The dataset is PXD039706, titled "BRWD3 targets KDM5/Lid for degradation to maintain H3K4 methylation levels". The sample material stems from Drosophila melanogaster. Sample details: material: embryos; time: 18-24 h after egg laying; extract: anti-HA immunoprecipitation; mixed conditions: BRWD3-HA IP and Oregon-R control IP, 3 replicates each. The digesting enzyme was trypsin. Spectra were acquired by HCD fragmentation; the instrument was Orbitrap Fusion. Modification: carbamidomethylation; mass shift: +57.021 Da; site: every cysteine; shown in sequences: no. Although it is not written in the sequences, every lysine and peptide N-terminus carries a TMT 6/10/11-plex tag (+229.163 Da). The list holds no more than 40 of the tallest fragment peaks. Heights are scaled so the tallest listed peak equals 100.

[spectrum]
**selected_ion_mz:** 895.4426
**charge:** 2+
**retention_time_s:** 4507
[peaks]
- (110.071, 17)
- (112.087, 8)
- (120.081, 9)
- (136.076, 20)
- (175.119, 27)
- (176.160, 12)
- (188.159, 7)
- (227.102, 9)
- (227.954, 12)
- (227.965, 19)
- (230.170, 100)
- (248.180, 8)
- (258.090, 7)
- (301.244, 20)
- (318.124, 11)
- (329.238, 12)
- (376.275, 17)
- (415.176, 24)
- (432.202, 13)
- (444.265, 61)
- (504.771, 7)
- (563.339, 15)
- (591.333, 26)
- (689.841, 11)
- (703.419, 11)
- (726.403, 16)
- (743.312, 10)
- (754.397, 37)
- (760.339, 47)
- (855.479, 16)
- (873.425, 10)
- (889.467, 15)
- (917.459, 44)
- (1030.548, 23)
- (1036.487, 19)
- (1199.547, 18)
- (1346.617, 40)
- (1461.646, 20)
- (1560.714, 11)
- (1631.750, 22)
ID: VDFYYLPGSSPCR
Confidence: high
Calculated mass: 1788.8708 Da
Precursor error: -0.1 ppm
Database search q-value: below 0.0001
Protein's organism: Drosophila melanogaster
Observed mass: 1788.871 Da
Order not shown by the fragments: P7-S10, P11-C12
Interpreted peaks:
- immonium R-NH3, 112.09
- immonium F, 120.08
- immonium Y, 136.08
- y1+, 175.12
- tag ion, 230.17
- int(PC), 258.09
- a1+, 301.24
- y2-NH3+, 318.12
- b1+, 329.24
- y3-NH3+, 415.18
- y3+, 432.20
- b2+, 444.27
- a3+, 563.34
- b3+, 591.33
- a4+, 726.40
- y7-NH3+, 743.31
- b4+, 754.40
- y7+, 760.34
- y8+, 873.43
- a5+, 889.47
- b5+, 917.46
- b6+, 1030.55
- y9+, 1036.49
- y10+, 1199.55
- y11+, 1346.62
- y12+, 1461.65